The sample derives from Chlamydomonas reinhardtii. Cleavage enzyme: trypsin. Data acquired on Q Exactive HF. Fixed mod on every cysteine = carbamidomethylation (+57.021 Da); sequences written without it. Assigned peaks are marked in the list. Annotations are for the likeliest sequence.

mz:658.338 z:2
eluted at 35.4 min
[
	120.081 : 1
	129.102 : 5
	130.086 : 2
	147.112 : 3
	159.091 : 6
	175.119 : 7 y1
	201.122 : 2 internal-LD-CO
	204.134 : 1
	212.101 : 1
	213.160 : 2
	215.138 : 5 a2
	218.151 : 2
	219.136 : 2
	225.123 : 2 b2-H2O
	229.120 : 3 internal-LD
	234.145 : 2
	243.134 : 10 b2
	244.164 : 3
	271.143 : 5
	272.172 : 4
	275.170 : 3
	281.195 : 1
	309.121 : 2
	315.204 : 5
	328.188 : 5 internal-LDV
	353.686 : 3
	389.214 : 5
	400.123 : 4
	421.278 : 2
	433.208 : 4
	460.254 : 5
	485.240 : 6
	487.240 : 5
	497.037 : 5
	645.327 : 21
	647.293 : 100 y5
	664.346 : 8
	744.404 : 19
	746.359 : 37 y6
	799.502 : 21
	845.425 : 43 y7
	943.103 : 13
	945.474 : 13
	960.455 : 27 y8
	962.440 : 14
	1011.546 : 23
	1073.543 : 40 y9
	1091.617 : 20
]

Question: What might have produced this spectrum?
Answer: LELDVVPTCNR
Estimated probability: 99%

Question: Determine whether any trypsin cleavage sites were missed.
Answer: Missed sites: 0.

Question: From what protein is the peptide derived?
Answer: Pherophorin domain-containing protein (CHLRE_17g710300v5, A0A2K3CPL3), residues 113 to 123.